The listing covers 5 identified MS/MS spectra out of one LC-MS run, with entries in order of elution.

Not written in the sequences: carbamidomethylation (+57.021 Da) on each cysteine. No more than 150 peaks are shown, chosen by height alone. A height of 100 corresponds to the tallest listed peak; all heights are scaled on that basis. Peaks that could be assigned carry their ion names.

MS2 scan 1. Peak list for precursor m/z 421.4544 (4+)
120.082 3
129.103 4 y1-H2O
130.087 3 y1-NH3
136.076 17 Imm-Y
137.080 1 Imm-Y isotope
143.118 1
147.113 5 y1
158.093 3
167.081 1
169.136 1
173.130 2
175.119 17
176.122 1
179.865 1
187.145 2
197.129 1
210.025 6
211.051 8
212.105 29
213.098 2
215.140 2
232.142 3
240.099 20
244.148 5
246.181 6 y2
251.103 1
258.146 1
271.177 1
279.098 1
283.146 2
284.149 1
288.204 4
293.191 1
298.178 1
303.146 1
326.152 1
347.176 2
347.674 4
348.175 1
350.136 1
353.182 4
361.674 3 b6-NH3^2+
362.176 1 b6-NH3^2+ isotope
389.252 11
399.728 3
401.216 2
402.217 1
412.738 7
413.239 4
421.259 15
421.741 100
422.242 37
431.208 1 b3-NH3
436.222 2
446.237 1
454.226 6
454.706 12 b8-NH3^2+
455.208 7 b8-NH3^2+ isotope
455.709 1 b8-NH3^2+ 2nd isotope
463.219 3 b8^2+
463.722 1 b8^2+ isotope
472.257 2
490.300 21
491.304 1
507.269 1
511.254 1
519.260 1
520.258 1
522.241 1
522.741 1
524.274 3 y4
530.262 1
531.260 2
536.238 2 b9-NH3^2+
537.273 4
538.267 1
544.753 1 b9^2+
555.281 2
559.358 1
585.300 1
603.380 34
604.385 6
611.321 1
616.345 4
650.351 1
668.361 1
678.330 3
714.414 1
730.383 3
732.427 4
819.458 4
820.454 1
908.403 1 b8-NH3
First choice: QYRPGHADYAYDVK - very likely
Chemical formula: C76H107N21O23
Calculated mass: 1681.7849 Da
Mass error: +2.2 ppm
Neutral mass: 1681.788 Da
Stretches of unproven order: Q1-D8, Y11-D12

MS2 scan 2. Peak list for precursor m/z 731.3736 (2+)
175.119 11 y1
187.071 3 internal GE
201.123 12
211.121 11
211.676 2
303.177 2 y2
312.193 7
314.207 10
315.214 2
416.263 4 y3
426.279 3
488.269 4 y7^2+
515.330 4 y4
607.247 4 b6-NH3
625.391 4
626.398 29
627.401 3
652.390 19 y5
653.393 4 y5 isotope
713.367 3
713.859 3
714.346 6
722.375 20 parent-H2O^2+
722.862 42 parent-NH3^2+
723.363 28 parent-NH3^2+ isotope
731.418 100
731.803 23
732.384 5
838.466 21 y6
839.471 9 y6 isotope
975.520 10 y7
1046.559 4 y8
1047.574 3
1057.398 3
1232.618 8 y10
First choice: QTGEAHWHVLQR - near certain
Chemical formula: C64H96N22O18
Calculated mass: 1460.7273 Da
Mass error: +3.7 ppm
Neutral mass: 1460.733 Da
Stretches of unproven order: Q1-T2, G3-E4

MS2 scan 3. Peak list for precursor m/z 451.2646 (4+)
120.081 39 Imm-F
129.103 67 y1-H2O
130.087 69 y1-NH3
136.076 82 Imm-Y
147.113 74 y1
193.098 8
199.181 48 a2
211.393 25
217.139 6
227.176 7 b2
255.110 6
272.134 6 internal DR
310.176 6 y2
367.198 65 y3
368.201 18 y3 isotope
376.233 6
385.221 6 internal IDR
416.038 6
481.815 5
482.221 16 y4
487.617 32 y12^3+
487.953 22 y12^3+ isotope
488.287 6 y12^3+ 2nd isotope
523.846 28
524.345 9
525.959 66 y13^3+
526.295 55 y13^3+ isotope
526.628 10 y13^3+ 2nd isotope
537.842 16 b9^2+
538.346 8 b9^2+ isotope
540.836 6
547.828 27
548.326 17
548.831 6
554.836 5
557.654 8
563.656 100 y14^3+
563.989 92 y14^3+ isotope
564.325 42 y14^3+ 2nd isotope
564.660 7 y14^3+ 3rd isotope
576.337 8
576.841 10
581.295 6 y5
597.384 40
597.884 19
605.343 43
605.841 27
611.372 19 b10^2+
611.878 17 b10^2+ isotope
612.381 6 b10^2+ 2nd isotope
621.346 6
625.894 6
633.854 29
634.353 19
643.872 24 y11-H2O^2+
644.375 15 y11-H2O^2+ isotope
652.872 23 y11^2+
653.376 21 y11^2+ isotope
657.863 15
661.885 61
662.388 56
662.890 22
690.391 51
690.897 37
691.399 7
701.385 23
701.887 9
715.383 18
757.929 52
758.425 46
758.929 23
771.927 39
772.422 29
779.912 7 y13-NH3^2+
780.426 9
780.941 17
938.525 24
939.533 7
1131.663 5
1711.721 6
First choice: LIDRPIRPLFVDGYK - near certain
Chemical formula: C85H136N22O21
Calculated mass: 1801.0250 Da
Mass error: +2.4 ppm
Neutral mass: 1801.029 Da
Stretches of unproven order: P5-L9

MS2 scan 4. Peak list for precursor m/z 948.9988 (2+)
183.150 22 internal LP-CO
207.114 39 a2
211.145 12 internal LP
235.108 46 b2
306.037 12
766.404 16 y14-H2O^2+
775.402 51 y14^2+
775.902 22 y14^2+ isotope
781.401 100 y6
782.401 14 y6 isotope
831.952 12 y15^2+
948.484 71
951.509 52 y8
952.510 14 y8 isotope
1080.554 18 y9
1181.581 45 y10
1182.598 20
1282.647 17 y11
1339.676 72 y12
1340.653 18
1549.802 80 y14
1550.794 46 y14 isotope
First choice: AYLPLGTTEGLPFYAQR - near certain
Chemical formula: C89H133N21O25
Calculated mass: 1895.9781 Da
Mass error: +2.6 ppm
Neutral mass: 1895.983 Da
Stretches of unproven order: A1-Y2, P4-L5, G10-L11, P12-R17

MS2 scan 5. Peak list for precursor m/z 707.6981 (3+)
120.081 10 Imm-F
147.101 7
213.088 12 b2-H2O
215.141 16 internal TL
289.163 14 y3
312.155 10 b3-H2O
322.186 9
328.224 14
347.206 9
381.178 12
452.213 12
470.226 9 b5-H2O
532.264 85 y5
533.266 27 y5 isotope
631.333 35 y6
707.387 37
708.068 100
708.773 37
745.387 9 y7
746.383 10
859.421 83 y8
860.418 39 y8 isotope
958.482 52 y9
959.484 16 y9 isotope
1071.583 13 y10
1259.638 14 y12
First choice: ETVSAFGGISTLVNNVGWGGR - very likely
Chemical formula: C93H145N27O30
Calculated mass: 2120.0651 Da
Mass error: +3.5 ppm
Neutral mass: 2120.072 Da
Stretches of unproven order: E1-I9, S10-T11, G17-W18, G19-R21

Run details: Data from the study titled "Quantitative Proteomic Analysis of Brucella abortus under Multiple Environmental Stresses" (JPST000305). Sample species: Brucella abortus. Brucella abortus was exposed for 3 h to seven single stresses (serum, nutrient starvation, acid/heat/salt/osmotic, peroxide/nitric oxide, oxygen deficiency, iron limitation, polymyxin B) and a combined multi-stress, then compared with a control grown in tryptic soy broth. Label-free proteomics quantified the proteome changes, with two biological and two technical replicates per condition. Experimental condition: strain: 104-M; material: cells. Digested with trypsin. Data were collected on Q Exactive.